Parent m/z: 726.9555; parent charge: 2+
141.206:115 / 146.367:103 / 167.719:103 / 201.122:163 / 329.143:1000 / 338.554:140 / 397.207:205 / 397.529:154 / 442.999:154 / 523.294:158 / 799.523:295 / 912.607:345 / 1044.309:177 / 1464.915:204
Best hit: VNDIVLAILELLK
Reliability: fairly high
Other possibilities: none
Mods: none | Molecular formula: C68H121N15O19 | Calculated monoisotopic mass: 1451.8963 Da | Precursor mass error: +0.1 ppm | Explained intensity: 54% | Cleavages seen: 3 of 12 | Observed mass: 1451.896 Da | Peptide ends: one end was not made by the enzyme | Residues whose order the peaks leave open: V1-D3, I4-V5, A7-K13
Fragment matches:
141.206:115 "none" / 146.367:103 "none" / 167.719:103 "none" / 201.122:163 "none" / 329.143:1000 "b3" / 338.554:140 "none" / 397.207:205 "none" / 397.529:154 "none" / 442.999:154 "none" / 523.294:158 "b5-H2O" / 799.523:295 "y7" / 912.607:345 "y8" / 1044.309:177 "none" / 1464.915:204 "none"

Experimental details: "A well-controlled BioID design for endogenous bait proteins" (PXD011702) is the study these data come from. The sample was taken from Homo sapiens. Sample details: strain: HCT116; material: cells; treatment: doxorubicin and biotin; dose: doxorubicin 1 µM; biotin 50 µM; time: 24 h; medium: McCoy's 5A with dialyzed FBS; extract: streptavidin enrichment of biotinylated proteins. Proteolysis was carried out with trypsin. The spectra were recorded on Q Exactive. The software merged each recognised isotope cluster into one peak at charge 1.